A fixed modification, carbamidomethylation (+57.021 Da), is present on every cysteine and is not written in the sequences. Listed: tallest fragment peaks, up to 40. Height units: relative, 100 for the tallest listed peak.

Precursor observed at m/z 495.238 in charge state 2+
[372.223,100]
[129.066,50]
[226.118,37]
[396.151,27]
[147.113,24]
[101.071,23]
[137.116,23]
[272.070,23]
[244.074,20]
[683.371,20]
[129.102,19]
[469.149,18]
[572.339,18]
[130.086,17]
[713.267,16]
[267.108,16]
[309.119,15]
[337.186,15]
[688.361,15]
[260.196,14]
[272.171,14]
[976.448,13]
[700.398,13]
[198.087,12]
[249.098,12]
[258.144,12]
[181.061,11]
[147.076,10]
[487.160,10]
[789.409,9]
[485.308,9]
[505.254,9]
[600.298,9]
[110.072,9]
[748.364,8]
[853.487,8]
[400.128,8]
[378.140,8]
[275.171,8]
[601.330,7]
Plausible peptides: {"ECQSLPQK": "99%"}
Modifications: only the fixed ones
Formula: C40H68N12O15S
Matched intensity: 43%
Backbone bonds with an ion: 6 of 7
Protein's organism: Homo sapiens
Precursor neutral mass: 988.461 Da
Annotation:
y1	147.113
y2	275.171
y3	372.223
y4	485.308
y5	572.339
y6	700.398
y1-H2O	129.102
y1-NH3	130.086
y2-NH3	258.144
y6-NH3	683.371
b2-H2O	272.070
b3-H2O	400.128
b4-H2O	487.160
imm(Q)	101.071

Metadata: Species: Homo sapiens. Experimental condition: strain: HEK293; material: cells; extract: total proteome; method: SILAC labelling; fraction: 07. The proteins were cleaved with trypsin. Precursor fragmentation: HCD.